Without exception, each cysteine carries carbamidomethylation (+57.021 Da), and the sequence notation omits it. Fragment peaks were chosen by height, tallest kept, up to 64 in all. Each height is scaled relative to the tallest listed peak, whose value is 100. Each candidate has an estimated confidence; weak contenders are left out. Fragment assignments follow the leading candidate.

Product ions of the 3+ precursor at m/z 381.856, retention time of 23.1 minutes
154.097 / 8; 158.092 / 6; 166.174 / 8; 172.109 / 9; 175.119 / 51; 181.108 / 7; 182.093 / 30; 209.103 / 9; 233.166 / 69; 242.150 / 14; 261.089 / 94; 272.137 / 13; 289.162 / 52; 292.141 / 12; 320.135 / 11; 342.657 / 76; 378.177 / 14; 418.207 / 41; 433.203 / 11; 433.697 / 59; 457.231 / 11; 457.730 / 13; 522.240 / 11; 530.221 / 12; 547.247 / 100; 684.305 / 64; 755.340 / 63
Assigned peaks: 175.119 -> y1 +R, 289.162 -> y2 +N, 418.207 -> y3 +E, 547.247 -> y4 +E, 684.305 -> y5 +H, 342.657 -> y5²⁺, 755.340 -> y6 +A, 378.177 -> y6²⁺, 158.092 -> y1-NH3, 272.137 -> y2-NH3, 530.221 -> y4-NH3, 433.203 -> y7-H2O²⁺, 433.697 -> y7-NH3²⁺, 233.166 -> a2, 181.108 -> int AH-CO, 209.103 -> int AH, 242.150 -> int IQ
Top candidate: FIQAHEENR
Match confidence: 99%
Modifications: none; Theoretical neutral mass: 1142.5469 Da; Intensity explained: 76%; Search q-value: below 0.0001; From protein: Protein kinase domain-containing protein (PA4673.15, C6JW53); Location: 37-45

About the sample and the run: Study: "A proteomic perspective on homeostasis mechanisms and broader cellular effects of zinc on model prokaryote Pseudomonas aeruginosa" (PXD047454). Sampled organism(s): Pseudomonas aeruginosa PAO1. Conditions of this sample: material: cells; medium: M9 minimal medium; time: 16 h (mid-log phase). enzyme=trypsin. Spectra from Q Exactive.